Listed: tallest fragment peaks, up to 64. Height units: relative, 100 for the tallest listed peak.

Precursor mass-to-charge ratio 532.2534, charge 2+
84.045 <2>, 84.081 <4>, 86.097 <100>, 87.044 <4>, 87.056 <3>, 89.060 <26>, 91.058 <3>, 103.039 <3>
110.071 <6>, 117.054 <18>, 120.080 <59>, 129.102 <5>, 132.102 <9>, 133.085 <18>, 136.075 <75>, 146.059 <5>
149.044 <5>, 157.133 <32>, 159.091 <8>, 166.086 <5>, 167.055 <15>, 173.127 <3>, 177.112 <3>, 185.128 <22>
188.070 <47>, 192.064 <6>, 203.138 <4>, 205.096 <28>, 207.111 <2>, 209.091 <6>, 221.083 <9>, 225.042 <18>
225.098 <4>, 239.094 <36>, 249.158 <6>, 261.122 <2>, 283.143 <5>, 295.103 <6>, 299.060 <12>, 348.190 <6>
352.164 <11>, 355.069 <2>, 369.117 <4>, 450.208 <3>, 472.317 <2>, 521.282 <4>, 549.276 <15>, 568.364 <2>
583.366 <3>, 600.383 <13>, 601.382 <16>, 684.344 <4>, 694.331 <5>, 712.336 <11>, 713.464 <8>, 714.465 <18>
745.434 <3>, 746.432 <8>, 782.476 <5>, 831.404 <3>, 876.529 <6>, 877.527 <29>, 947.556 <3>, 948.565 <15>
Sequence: HSGPAVYFW
Conf.: firm
Lower-ranked matches: none found
Modifications: none; Molecular formula: C53H66N12O12; Matched intensity: 28%; Protein match: Sterol regulatory element-binding protein 1 (SREBF1, P36956); Protein positions: 575-583; Organism: Homo sapiens; Precursor neutral mass: 1062.492 Da
Identified fragments: 136.075 = Imm-Y | 120.080 = Imm-F | 205.096 = y1 | 549.276 = b6 | 712.336 = b7 | 352.164 = y2 | 159.091 = Imm-W | 110.071 = Imm-H | 694.331 = b7-H2O | 225.098 = b2 | 521.282 = a6 | 684.344 = a7 | 450.208 = b5

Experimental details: Species: Homo sapiens. Recorded for this sample: material: kidney tumour tissue; clinical group: renal cell carcinoma; extract: HLA class I immunopeptides (W6/32 immunoprecipitation); fraction: 7. The samples were not digested with a protease. Source instrument: Q Exactive HF.